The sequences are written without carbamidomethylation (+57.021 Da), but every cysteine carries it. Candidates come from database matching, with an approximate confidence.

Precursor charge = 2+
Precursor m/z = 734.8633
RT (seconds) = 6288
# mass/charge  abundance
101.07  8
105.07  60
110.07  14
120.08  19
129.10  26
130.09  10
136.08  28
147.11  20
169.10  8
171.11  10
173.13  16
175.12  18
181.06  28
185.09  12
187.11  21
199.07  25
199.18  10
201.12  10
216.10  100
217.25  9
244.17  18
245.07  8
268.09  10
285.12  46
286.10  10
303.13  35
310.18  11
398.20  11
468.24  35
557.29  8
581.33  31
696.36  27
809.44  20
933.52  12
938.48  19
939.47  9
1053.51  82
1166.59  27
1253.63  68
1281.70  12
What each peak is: 147.11 -> y1 +K; 310.18 -> y2 +Y; 468.24 -> y4 +GT; 581.33 -> y5 +I; 696.36 -> y6 +D; 809.44 -> y7 +I; 938.48 -> y8 +E; 1053.51 -> y9 +D; 1166.59 -> y10 +I; 1253.63 -> y11 +S; 216.10 -> b2 +SQ; 303.13 -> b3 +S; 129.10 -> y1-H2O; 130.09 -> y1-NH3; 199.07 -> b2-NH3; 285.12 -> b3-H2O; 286.10 -> b3-NH3; 398.20 -> b4-H2O; 171.11 -> int. IG; 173.13 -> int. SI-CO; 201.12 -> int. SI; 245.07 -> int. DE; 101.07 -> immonium Q; 136.08 -> immonium Y
Call: SQSIDEIDIGTYK 99%
PTMs: none | Formula: C63H101N15O25 | Calculated monoisotopic mass: 1467.7093 Da | Mass error: +1.9 ppm

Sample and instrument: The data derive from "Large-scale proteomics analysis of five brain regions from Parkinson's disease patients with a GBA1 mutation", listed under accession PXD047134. The sample analysed here came from Homo sapiens. Recorded for this sample: material: brain tissue; clinical group: idiopathic Parkinson's disease. Digestion protease: trypsin. Setup: Q Exactive HF, HCD.